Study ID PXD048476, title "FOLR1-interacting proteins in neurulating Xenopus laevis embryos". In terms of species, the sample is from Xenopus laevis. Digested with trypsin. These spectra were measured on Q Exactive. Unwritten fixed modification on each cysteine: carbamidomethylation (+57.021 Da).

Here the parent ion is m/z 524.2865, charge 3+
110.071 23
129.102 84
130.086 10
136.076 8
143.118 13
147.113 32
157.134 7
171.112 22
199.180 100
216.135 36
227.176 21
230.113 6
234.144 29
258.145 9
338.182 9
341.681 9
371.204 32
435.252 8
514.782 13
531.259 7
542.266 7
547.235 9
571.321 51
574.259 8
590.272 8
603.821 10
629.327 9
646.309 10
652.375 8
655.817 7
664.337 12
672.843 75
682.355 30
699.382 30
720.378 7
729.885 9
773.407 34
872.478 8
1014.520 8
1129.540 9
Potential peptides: {"LISKDSEVQSLHSK": "99%"}
Calculated mass: 1569.8362 Da; Matched intensity: 80%; Cleavages seen: 10 of 13; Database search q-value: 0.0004; Measured neutral mass: 1569.838 Da; Order not shown by the fragments: S6-E7, S10-L11
Marked peaks:
- 147.113: y1
- 234.144: y2
- 371.204: y3
- 571.321: y5
- 699.382: y6
- 1014.520: y9
- 1129.540: y10
- 629.327: y11^2
- 672.843: y12^2
- 227.176: b2
- 773.407: b7
- 872.478: b8
- 129.102: y1-18
- 130.086: y1-17
- 216.135: y2-18
- 682.355: y6-17
- 341.681: y6-17^2
- 664.337: y12-17^2
- 720.378: y13-18^2
- 199.180: a2
- 338.182: internal SLH
- 110.071: Imm-H